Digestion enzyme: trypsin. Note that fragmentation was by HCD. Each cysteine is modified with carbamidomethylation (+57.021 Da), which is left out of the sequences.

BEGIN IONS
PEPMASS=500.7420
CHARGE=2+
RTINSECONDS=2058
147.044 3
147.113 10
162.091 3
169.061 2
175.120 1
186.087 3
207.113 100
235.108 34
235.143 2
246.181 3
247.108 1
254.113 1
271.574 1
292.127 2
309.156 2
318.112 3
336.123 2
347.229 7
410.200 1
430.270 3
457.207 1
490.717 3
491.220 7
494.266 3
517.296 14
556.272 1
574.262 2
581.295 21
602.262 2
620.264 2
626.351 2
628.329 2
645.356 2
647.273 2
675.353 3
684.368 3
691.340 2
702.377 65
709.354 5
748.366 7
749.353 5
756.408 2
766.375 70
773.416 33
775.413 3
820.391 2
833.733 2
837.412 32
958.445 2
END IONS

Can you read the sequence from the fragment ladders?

Precursor at m/z 500.7420 and 2+, hence neutral mass 999.469 Da.

Starting from water plus a proton (19.018), the y series reads from the C-terminus:
y1 147.113: +128.095 = K
y2 246.181: +99.068 = V
y3 347.229: +101.048 = T
y4 494.266: +147.037 = M(+15.99)
y5 581.295: +87.029 = S
y6 709.354: +128.059 = Q
y7 766.375: +57.021 = G
y8 837.412: +71.037 = A
Remaining mass between the last y ion and MH+: 163.06 = Y

b series, reading in from the N-terminus, initial value a proton (1.007):
b2 235.108: +234.101 = possibly A + Y, or F + S, or H + P
b3 292.127: +57.019 = G

Matched to YAGQSM(ox)TVK, 999.470 Da calc.

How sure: very strong
Assignments:
y1	147.113
int. GQ	186.087
a2	207.113
b2	235.108
y2	246.181
b3	292.127
int. SM(ox)T-H2O	318.112
int. SM(ox)T	336.123
y3	347.229
y4	494.266
y5-CH4SO	517.296
y5	581.295
y6-CH4SO	645.356
y6-H2O	691.340
y7-CH4SO	702.377
y6	709.354
y7-H2O	748.366
y7-NH3	749.353
y7	766.375
y8-CH4SO	773.416
y8-NH3	820.391
y8	837.412